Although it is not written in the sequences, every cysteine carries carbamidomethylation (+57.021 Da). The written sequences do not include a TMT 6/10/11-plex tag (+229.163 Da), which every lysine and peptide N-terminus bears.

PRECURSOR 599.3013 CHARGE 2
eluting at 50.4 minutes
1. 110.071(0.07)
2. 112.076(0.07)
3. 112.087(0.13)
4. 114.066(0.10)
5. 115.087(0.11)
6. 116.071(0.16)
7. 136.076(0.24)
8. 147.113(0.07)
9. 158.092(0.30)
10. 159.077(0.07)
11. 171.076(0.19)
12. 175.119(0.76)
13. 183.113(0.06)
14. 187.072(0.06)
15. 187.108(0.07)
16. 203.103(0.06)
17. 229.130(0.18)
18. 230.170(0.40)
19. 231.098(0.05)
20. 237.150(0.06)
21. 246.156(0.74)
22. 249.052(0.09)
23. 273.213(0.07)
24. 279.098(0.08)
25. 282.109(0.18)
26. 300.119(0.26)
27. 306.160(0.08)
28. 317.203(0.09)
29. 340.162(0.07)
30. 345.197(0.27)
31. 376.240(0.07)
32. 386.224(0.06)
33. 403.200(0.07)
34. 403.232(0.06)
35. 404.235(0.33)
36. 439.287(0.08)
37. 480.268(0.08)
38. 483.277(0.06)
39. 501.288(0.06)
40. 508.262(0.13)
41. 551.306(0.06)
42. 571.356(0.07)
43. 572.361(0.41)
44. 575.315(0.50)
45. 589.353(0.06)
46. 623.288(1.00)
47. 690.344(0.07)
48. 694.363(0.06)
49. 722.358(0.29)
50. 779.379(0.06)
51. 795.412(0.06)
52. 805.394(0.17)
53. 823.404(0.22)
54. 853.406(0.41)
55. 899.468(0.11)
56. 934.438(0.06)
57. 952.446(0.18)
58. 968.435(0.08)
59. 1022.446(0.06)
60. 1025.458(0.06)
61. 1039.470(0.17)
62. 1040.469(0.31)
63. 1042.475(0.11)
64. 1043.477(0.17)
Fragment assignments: y1 175.119 | y2 246.156 | y5 575.315 | y6 690.344 | y7 853.406 | b1 345.197 | b2 508.262 | b3 623.288 | b4 722.358 | b5 823.404 | b6 952.446 | y1-17 158.092 | y2-17 229.130 | b5-18 805.394 | b6-18 934.438 | a1 317.203 | a2 480.268 | a4 694.363 | a5 795.412 | internal TE-28 203.103 | internal TE 231.098 | internal YD 279.098 | imm. R-17 112.087 | imm. Y 136.076 | tag ion 230.170
Interpretation: DYDVTEAR
Estimated confidence: confident
Modified residues: only the fixed ones
Elemental formula: C48[13C]4H81N12[15N]O19
Explained intensity: 60%
Cleavages seen: 7 of 7
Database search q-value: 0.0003
Protein's organism: Drosophila melanogaster
Observed mass: 1196.588 Da
Cleavage: one end was not made by the enzyme

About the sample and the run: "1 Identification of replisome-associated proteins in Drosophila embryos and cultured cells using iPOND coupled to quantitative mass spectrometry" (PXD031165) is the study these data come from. Sample: Drosophila melanogaster. Experimental condition: extract: iPOND streptavidin pull-down of EdU-labelled nascent chromatin; multiplexed conditions: EdU pulse and thymidine chase replicates. Digestion enzyme: trypsin. Fragmented using HCD.